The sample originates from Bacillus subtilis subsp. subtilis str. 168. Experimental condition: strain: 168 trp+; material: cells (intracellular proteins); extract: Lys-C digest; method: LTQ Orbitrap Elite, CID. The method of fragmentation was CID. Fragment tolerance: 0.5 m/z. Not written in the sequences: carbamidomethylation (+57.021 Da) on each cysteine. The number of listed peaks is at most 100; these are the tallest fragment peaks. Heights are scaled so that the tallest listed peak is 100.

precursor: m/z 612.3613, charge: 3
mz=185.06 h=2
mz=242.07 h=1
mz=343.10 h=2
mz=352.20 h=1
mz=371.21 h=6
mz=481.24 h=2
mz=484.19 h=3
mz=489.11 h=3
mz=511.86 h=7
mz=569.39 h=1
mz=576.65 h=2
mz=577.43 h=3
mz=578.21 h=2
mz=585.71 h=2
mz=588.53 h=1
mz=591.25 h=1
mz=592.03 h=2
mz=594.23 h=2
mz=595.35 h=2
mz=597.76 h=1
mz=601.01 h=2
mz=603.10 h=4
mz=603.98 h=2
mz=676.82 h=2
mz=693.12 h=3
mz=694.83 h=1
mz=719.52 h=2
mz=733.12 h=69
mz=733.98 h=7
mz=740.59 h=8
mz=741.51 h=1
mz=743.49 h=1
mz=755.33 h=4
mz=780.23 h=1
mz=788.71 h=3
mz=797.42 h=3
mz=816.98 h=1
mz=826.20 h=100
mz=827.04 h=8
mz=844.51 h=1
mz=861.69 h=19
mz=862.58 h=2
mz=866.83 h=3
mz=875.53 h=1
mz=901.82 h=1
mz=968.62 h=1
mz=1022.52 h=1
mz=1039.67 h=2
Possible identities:
- LAGEPVDILVNQRIVAK - probable, 90%
Modifications: none | Error: -3.0 ppm | Share of listed intensity explained: 68% | Cleavages seen: 5 of 16 | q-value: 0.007 | Organism: Bacillus subtilis | Observed mass: 1834.062 Da | Residues the ladder does not order: P5-D7, I8-K17
Interpreted peaks: a(4) 343.10, b(4) 371.21, y(13)+++ 489.11, y(10)++ 577.43, y(13)++ 733.12, y(14)++ 797.42, y(15)++ 826.20, y(16)++ 861.69